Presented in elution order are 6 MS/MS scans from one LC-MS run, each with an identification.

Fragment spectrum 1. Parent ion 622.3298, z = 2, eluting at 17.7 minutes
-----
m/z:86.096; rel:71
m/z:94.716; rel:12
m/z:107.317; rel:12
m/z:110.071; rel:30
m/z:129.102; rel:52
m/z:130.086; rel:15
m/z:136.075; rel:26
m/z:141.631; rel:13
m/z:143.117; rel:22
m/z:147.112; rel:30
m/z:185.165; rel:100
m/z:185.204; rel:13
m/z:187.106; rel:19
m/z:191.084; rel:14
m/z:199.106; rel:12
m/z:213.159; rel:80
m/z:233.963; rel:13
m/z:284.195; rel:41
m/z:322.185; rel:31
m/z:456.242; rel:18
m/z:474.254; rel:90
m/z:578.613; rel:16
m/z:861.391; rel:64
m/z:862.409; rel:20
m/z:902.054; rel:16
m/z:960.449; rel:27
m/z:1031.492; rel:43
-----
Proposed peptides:
  VLAVGTNDPTEK (90%)
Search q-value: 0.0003
Labelled peaks: 86.096 (immonium L/I) | 129.102 (y1-H2O) | 130.086 (y1-NH3) | 147.112 (y1) | 185.165 (a2) | 199.106 (internal-PT) | 213.159 (b2) | 284.195 (b3) | 456.242 (y4-H2O) | 474.254 (y4) | 861.391 (y8) | 960.449 (y9) | 1031.492 (y10)

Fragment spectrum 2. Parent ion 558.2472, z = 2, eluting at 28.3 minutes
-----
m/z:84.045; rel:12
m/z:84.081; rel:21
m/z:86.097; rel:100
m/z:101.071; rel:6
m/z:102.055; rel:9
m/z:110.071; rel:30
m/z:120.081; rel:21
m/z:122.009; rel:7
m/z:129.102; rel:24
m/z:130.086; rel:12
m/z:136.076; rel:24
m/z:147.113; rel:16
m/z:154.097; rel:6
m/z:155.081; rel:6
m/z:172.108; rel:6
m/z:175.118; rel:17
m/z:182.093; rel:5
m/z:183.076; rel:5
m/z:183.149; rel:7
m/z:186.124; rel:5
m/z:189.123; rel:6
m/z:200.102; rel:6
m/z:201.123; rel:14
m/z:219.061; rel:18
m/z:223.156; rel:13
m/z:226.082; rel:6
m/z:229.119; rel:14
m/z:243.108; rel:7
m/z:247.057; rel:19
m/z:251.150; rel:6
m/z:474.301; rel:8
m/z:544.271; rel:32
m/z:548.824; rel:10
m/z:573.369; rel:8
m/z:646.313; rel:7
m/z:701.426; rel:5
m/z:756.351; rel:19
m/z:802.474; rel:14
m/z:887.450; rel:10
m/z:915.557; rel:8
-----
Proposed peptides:
  C[+45.9877]PLPDPENGK (90%)
Labelled peaks: 84.045 (immonium E-H2O) | 84.081 (immonium K-NH3) | 86.097 (immonium L/I) | 102.055 (immonium E) | 122.009 (a1) | 129.102 (y1-H2O) | 130.086 (y1-NH3) | 147.113 (y1) | 186.124 (y2-H2O) | 219.061 (a2) | 247.057 (b2) | 544.271 (y5) | 756.351 (y7)

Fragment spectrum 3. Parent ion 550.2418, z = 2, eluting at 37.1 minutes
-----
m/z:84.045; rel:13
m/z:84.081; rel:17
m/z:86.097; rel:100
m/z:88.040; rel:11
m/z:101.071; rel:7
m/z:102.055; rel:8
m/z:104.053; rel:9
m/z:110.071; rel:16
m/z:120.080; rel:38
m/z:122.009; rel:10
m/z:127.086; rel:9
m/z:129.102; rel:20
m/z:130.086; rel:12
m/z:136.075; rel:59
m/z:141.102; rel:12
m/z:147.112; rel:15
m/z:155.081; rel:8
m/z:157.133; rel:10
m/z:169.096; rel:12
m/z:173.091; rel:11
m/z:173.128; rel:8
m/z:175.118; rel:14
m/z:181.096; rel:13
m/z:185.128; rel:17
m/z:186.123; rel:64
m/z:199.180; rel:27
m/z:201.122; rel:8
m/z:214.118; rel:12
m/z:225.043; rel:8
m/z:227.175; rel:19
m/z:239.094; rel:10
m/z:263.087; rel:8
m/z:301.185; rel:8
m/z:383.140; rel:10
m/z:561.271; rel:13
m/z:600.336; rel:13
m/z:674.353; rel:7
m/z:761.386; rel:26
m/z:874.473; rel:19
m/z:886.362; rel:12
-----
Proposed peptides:
  NVMMIQSC[+45.9877]K (90%)
From protein: CCN family member 1 (CCN1, A0A8C0NHR9)
Labelled peaks: 84.045 (immonium Q-NH3) | 84.081 (immonium K-NH3) | 86.097 (immonium L/I) | 101.071 (immonium Q) | 104.053 (immonium M) | 129.102 (y1-H2O) | 130.086 (y1-NH3) | 147.112 (y1) | 186.123 (a2) | 214.118 (b2) | 383.140 (y3) | 886.362 (y7)

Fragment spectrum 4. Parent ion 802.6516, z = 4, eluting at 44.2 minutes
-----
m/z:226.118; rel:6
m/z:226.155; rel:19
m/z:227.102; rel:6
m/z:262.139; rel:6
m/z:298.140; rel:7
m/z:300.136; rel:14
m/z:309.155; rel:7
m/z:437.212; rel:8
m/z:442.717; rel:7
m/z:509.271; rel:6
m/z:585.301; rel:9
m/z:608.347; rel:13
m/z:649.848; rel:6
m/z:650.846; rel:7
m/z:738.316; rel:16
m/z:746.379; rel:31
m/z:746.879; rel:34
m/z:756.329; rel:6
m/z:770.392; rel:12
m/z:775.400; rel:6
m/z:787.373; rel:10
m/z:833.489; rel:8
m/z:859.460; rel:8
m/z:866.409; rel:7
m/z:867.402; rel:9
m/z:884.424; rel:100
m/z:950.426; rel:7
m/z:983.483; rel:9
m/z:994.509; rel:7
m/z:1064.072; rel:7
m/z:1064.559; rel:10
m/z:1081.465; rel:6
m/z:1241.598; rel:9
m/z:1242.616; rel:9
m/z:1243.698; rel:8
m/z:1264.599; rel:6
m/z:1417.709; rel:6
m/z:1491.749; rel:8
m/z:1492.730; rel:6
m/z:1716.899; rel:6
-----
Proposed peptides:
  MPAGSSSGTPAHPEALPKPPNSLVPPNQWDK (90%)
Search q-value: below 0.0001; From protein: Golgin A3 (GOLGA3, A0A8C0PBI3)
Labelled peaks: 226.118 (internal-PAG) | 226.155 (internal-PK) | 227.102 (internal-PE) | 262.139 (y2) | 298.140 (internal-PEA) | 300.136 (b3) | 309.155 (internal-PPN) | 437.212 (internal-PPNQ) | 442.717 (y7(2+)) | 509.271 (internal-PPNSL) | 738.316 (internal-PPNQWD) | 746.379 (y13(2+)) | 746.879 (y13(2+) iso1) | 775.400 (b24(3+)) | 787.373 (y6) | 866.409 (y7-H2O) | 867.402 (y7-NH3) | 884.424 (y7) | 983.483 (y8) | 1064.072 (y19(2+)) | 1081.465 (b12) | 1417.709 (y27-NH3(2+)) | 1491.749 (y13) | 1716.899 (y15)

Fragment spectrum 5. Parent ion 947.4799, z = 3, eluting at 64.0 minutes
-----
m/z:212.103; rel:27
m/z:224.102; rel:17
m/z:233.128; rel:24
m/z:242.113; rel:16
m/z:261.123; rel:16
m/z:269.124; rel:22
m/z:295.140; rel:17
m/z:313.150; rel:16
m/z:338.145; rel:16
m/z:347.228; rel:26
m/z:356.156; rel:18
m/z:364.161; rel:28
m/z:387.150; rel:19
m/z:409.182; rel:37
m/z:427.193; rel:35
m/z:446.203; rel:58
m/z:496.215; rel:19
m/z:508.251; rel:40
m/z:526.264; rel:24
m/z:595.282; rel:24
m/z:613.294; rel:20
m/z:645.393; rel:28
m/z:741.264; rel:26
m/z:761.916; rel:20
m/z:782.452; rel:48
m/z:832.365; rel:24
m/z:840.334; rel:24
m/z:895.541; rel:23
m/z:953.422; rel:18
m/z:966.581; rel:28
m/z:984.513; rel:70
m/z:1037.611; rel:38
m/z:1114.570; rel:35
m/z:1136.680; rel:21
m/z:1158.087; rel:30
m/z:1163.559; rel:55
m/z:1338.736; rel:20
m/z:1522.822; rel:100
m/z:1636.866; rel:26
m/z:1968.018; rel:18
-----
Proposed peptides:
  GGPGSAVSPYPSFNPSSDVAALHNAITVK (99%)
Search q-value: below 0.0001
Labelled peaks: 212.103 (b3) | 224.102 (internal-PGS-H2O) | 233.128 (internal-PY-CO) | 242.113 (internal-PGS) | 261.123 (internal-PY) | 269.124 (b4) | 313.150 (internal-PGSA) | 338.145 (b5-H2O) | 347.228 (y3) | 356.156 (b5) | 387.150 (internal-PSSD) | 409.182 (b6-H2O) | 427.193 (b6) | 446.203 (internal-PSFN) | 508.251 (b7-H2O) | 526.264 (b7) | 595.282 (b8-H2O) | 613.294 (b8) | 645.393 (y6) | 761.916 (y15(2+)) | 782.452 (y7) | 895.541 (y8) | 966.581 (y9) | 984.513 (y19(2+)) | 1037.611 (y10) | 1114.570 (y21(2+)) | 1136.680 (y11) | 1158.087 (y22(2+)) | 1338.736 (y13) | 1522.822 (y15) | 1636.866 (y16) | 1968.018 (y19)

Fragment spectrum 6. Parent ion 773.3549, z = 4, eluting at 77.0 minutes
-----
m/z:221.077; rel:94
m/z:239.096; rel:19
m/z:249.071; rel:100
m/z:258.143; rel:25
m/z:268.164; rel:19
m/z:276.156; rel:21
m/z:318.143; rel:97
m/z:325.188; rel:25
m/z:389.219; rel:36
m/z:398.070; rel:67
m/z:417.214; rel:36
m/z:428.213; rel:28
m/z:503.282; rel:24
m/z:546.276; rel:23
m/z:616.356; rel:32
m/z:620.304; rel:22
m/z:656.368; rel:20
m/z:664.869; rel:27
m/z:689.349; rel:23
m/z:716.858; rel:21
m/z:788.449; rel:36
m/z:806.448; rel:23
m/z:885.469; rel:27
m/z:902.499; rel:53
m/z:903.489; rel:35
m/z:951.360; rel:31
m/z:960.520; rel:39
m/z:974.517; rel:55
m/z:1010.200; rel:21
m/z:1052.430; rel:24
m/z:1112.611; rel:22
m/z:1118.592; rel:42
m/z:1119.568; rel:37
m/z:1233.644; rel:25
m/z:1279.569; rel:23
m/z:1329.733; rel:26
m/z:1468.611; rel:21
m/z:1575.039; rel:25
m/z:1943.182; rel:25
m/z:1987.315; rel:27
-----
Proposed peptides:
  C[+45.9877]VC[+45.9877]LPGYVPSDKPNYC[+45.9877]TPLNTALNLEK (90%)
Labelled peaks: 221.077 (a2) | 249.071 (b2) | 258.143 (y2-H2O) | 268.164 (internal-LPG) | 276.156 (y2) | 318.143 (internal-PGY) | 325.188 (internal-PLN) | 398.070 (b3) | 417.214 (internal-PGYV) | 428.213 (internal-PSDK) | 503.282 (y4) | 616.356 (y5) | 788.449 (y7) | 885.469 (y8-NH3) | 902.499 (y8) | 1112.611 (y10)

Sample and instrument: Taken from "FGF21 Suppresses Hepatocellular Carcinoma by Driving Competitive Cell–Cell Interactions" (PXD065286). The sample material stems from Canis lupus familiaris. MDCK cells with Tet-induced Scrib shRNA, biotin-switch assay, S-nitrosylated cysteines labelled with iodoTMT, anti-FLAG immunoprecipitation of ASK1, tryptic digestion, LC-MS/MS on Q Exactive. The sample: strain: MDCK; material: cells; genotype: FLAG-tagged ASK1 stable expression with tetracycline-inducible Scrib shRNA; extract: biotin switch, anti-FLAG immunoprecipitation of ASK1, trypsin digest. Cleavage enzyme: trypsin. The instrument used was Q Exactive.